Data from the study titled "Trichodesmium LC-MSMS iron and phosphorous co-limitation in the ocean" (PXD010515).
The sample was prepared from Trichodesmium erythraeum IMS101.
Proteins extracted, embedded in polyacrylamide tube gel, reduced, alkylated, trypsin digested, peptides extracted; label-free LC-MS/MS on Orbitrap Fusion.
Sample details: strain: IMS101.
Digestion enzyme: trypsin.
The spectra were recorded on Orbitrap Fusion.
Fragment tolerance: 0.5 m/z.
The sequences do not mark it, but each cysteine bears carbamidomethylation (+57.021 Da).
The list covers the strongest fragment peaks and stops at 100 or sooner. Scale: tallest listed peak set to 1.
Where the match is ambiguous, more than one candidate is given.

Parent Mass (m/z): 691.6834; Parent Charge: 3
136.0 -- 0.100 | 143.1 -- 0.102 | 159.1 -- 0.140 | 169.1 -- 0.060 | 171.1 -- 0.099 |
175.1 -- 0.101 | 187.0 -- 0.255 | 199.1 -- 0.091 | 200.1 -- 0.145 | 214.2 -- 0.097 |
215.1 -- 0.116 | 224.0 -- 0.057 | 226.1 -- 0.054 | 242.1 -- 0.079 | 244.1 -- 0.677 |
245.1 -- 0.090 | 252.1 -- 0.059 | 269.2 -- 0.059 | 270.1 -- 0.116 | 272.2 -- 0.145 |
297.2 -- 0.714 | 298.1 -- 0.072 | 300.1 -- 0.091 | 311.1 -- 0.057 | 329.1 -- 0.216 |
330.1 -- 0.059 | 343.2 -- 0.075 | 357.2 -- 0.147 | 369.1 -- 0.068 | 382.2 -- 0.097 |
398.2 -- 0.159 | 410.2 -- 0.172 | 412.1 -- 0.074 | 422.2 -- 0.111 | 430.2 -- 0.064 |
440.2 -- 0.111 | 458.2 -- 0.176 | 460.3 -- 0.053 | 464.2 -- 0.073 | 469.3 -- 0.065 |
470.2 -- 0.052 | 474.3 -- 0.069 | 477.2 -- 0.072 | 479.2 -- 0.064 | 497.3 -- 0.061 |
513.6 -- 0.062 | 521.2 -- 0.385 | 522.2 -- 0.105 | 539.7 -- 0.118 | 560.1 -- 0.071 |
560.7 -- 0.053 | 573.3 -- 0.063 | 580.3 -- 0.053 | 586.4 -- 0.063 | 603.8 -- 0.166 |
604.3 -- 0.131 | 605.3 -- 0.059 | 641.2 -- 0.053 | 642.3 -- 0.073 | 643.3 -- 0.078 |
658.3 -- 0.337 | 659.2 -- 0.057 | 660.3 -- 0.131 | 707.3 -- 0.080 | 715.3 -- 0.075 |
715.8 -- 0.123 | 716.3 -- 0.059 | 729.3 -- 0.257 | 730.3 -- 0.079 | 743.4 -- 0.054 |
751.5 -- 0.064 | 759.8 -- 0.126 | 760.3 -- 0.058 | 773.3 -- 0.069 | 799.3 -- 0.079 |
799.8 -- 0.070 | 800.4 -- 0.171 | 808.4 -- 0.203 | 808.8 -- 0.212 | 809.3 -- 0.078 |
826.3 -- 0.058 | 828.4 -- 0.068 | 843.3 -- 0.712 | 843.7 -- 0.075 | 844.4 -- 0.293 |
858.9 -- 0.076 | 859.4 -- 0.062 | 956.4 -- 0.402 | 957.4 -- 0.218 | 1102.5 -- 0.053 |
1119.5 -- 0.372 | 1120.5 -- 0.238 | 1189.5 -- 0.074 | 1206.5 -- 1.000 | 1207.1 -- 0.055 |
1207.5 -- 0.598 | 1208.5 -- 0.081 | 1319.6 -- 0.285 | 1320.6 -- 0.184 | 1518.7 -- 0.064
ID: DAGLTPAQISYINAHGTSTR
Certainty: 99%
Modified residues: none; Formula: C88H141N27O31; Monoisotopic mass: 2072.0287 Da; Precursor error: -0.1 ppm; Explained intensity: 55%; Bond coverage: 15 of 19; Residues the ladder does not order: D1-A2, A7-Q8, T17-T19
Peak assignments: 136.0 [Imm-Y], 159.1 [a2], 175.1 [y1], 187.0 [b2], 244.1 [b3], 329.1 [a4], 357.2 [b4], 422.2 [y8²⁺], 430.2 [a5], 440.2 [b5-H2O], 458.2 [b5], 464.2 [y4], 521.2 [y5], 522.2 [y5 isotope], 560.1 [y10²⁺], 603.8 [y11²⁺], 641.2 [y6-NH3], 658.3 [y6], 659.2 [y6 isotope], 660.3 [y12²⁺], 715.3 [y13-H2O²⁺], 729.3 [y7], 730.3 [y7 isotope], 759.8 [y14²⁺], 799.3 [y15-H2O²⁺], 808.8 [y15²⁺], 826.3 [y8-NH3], 843.3 [y8], 858.9 [y16²⁺], 956.4 [y9], 957.4 [y9 isotope], 1102.5 [y10-NH3], 1119.5 [y10], 1120.5 [y10 isotope], 1189.5 [y11-NH3], 1206.5 [y11], 1319.6 [y12], 1320.6 [y12 isotope], 1518.7 [y14]